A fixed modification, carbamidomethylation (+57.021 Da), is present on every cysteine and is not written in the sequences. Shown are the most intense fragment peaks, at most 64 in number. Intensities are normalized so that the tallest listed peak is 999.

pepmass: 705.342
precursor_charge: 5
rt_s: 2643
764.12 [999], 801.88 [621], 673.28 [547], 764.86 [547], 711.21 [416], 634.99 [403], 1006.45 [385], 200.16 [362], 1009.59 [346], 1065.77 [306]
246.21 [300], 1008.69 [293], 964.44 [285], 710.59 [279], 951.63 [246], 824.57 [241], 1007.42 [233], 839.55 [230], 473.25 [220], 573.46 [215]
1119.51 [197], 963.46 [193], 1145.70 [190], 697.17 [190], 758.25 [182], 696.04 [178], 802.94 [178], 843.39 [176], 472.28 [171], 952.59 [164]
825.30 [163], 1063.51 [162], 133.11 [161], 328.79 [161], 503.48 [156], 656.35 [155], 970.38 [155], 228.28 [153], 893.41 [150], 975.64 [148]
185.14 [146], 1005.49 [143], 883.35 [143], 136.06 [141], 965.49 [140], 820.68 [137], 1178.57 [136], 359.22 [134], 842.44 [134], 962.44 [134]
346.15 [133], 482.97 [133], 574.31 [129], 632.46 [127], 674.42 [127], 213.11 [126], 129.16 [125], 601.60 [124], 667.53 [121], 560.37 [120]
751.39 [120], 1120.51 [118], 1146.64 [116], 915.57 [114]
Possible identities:
#1 NLNEKDYELLCLDGTRKPVEEYAN(+0.98)CHLAR as its M+1 isotope 0.80
#2 NLN(+0.98)EKDYELLCLDGTRKPVEEYAN(+0.98)CHLAR 0.05
Either deamidation, or the instrument picked a heavier isotope.
From protein: Serotransferrin (TF, P02787); Protein positions: 572-600; Species: Homo sapiens; Observed mass: 3521.674 Da (M+1 peak)
Peak assignments (top candidate): 136.06 immonium Y, 200.16 a(2), 228.28 b(2) or y(2)-18, 246.21 y(2), 328.79 y(5)^2, 359.22 y(3), 560.37 b(9)^2, 632.46 y(10)^2, 634.99 y(16)^3, 656.35 y(5), 673.28 y(17)^3, 764.12 y(19)^3, 801.88 y(20)^3, 825.30 y(7)-17, 839.55 b(14)^2 or y(21)^3, 842.44 y(7), 951.63 y(16)^2, 1005.49 y(8), 1006.45 b(8), 1007.42 b(8)+i, 1065.77 y(18)^2, 1119.51 b(9), 1120.51 b(9)+i, 1145.70 y(19)^2

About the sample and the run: Origin (species): Homo sapiens. Recorded for this sample: material: cerebrospinal fluid; clinical group: non-pregnant. The protease here was trypsin. Recorded with HCD fragmentation (instrument: Orbitrap Fusion Lumos). MS2 resolution: low (0.5 m/z tolerance).